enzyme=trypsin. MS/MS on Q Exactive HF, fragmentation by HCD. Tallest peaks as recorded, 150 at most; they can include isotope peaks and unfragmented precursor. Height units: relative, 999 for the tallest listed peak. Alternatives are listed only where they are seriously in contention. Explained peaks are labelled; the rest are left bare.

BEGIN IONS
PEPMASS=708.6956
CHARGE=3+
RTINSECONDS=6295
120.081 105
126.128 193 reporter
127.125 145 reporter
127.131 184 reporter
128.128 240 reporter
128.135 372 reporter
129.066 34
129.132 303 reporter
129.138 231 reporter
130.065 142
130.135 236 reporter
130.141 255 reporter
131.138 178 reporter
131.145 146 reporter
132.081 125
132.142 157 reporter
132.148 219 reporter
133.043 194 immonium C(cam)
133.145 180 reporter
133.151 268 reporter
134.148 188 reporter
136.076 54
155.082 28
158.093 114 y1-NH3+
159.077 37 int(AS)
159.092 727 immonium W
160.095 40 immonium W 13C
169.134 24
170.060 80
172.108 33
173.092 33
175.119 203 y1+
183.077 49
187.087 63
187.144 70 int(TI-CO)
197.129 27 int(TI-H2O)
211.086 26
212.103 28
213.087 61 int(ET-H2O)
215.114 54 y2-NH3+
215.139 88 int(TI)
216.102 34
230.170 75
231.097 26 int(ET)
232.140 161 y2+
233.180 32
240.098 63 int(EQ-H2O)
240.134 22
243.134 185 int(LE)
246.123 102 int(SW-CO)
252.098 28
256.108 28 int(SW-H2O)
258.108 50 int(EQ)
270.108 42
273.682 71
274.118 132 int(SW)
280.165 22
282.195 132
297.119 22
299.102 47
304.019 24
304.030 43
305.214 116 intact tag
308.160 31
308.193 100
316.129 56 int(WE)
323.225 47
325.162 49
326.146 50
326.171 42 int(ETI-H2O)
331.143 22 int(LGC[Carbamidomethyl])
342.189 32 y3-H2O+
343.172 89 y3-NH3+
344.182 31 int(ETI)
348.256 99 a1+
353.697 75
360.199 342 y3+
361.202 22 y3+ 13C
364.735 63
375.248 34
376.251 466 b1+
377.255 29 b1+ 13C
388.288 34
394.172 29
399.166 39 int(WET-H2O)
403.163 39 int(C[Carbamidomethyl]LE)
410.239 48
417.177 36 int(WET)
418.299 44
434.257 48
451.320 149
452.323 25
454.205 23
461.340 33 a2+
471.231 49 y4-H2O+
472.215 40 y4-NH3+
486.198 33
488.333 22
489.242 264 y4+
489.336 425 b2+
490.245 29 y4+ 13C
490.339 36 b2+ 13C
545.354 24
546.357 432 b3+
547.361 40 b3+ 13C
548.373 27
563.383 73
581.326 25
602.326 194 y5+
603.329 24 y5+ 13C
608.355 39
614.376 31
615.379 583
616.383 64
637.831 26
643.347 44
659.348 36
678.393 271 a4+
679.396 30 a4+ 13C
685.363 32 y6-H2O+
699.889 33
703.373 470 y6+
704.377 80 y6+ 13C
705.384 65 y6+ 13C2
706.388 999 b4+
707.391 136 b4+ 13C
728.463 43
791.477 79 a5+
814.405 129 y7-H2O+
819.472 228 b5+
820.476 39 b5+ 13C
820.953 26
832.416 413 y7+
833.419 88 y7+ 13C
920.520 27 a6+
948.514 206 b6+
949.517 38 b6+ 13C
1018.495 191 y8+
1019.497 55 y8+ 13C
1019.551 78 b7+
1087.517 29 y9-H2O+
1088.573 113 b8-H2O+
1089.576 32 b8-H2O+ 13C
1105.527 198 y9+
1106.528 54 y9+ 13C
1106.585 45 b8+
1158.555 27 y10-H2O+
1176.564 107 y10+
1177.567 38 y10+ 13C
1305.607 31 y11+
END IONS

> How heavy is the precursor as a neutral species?
Take the m/z, subtract 1.00728, multiply what remains by 3, and you get 2123.065 Da.

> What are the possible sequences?
[TMTpro]-ALGC[Carbamidomethyl]LEASWETIEQGR [99%]

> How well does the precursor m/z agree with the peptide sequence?
Referenced to the computed m/z of 708.6953, the error is +0.4 ppm.

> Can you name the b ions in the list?
b1, b2, b3, b4, b5, b6, b7 and b8.